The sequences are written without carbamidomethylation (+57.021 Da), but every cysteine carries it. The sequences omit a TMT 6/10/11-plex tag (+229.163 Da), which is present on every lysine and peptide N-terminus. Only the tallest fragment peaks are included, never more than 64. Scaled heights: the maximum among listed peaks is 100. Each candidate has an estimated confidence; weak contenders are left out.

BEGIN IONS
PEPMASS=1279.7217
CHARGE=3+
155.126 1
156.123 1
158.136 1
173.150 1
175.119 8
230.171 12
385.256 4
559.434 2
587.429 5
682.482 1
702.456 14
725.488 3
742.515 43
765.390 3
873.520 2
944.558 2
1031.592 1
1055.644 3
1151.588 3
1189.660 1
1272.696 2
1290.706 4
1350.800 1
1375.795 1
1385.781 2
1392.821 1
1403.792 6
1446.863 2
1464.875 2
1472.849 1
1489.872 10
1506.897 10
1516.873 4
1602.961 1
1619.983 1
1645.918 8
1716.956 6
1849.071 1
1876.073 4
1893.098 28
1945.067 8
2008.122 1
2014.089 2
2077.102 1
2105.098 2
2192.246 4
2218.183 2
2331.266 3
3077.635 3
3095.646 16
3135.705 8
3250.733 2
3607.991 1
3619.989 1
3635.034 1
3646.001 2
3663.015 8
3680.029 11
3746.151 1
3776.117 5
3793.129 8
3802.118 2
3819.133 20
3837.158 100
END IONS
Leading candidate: KDGNASGTTLLEALDCILPPTRPTDKPLR - 0.99
PTMs: only the fixed ones | Elemental formula: C159[13C]12H289N42[15N]3O51S | Bonds covered: 20 of 28 | Precursor neutral mass: 3836.143 Da | Residues whose order the peaks leave open: G3-N4, G7-T8, P19-R22, P23-D25, P27-L28
Ion assignments: 175.119 y(1), 230.171 whole tag, 385.256 y(3), 559.434 a(1), 587.429 b(1), 702.456 b(2), 725.488 y(4)-NH3, 742.515 y(4), 873.520 b(4), 944.558 b(5), 1031.592 b(6), 1055.644 y(7), 1189.660 b(8), 1272.696 b(9)-H2O, 1290.706 b(9), 1375.795 a(10), 1385.781 b(10)-H2O, 1392.821 y(10)-NH3, 1403.792 b(10), 1489.872 y(11)-NH3, 1506.897 y(11), 1516.873 b(11), 1602.961 y(12)-NH3, 1619.983 y(12), 1645.918 b(12), 1716.956 b(13), 1876.073 y(14)-NH3, 1893.098 y(14), 1945.067 b(15), 2008.122 y(15), 2077.102 a(16), 2105.098 b(16), 2192.246 y(17), 2218.183 b(17), 2331.266 b(18), 3077.635 b(25)-H2O, 3095.646 b(25), 3135.705 y(27), 3250.733 y(28), 3635.034 a(28), 3646.001 b(28)-NH3, 3663.015 b(28), 3837.158 parent

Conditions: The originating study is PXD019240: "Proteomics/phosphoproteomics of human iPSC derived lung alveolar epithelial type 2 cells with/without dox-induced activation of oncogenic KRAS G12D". Organism of origin: Homo sapiens. Sample conditions: strain: iPSC line with NKX2-1 GFP and SFTPC tdTomato reporters; material: iPSC-derived alveolar epithelial type 2 cells; genotype: doxycycline-inducible KRAS G12D in AAVS1; extract: whole proteome; tmt mix: doxycycline vs vehicle. The digesting enzyme was trypsin. Analysis was carried out on Q Exactive HF-X. The software merged each recognised isotope cluster into one peak at charge 1.